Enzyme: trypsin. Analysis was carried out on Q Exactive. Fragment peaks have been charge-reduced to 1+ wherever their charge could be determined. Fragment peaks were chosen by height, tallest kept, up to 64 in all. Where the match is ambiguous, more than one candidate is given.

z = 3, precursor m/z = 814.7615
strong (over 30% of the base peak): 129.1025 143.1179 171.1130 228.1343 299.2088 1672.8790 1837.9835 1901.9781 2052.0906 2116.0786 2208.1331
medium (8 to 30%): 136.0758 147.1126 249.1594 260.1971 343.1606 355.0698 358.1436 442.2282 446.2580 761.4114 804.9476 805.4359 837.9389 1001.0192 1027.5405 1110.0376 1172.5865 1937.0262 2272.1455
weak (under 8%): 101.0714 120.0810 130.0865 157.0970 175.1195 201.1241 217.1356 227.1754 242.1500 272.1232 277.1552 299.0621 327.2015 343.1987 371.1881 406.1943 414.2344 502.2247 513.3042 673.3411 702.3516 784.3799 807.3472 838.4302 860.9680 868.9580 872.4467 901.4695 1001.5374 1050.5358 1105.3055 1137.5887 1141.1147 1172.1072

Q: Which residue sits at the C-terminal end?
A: K, lysine.

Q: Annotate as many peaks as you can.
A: 147.1126 is y1 +K, 260.1971 is y2 +L, 446.2580 is y4 +GE, 761.4114 is y7 +PFA, 1672.8790 is y15, 1901.9781 is y17 +TQ, 1001.0192 is y18^2 +V, 2116.0786 is y19 +D, 2272.1455 is y21 +GV, 1172.1072 is y22^2 +A, 171.1130 is b2 +VA, 228.1343 is b3 +G, 327.2015 is b4 +V, 442.2282 is b5 +D, 1027.5405 is b20^2, 129.1025 is y1-H2O, 130.0865 is y1-NH3, 1837.9835 is y17-CH4SO, 143.1179 is a2, 299.2088 is a4, 414.2344 is a5, 157.0970 is int(GV), 201.1241 is int(VT), 272.1232 is int(GVD), 343.1606 is int(AGVD), 101.0714 is imm Q, 120.0810 is imm F

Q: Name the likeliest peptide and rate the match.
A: VAGVDVTQPVRPVESM(ox)PFAGELK [very strong]

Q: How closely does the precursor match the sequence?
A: The expected m/z is 814.7614, making the error +0.1 ppm.

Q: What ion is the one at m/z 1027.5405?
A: Ion b20^2 is the peak at m/z 1027.5405: the first 20 residues (VAGVDVTQPVRPVESMPFAG), charge 2+.

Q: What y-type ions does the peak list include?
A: y1, y2, y4, y7, y15, y17, y18, y19, y21 and y22.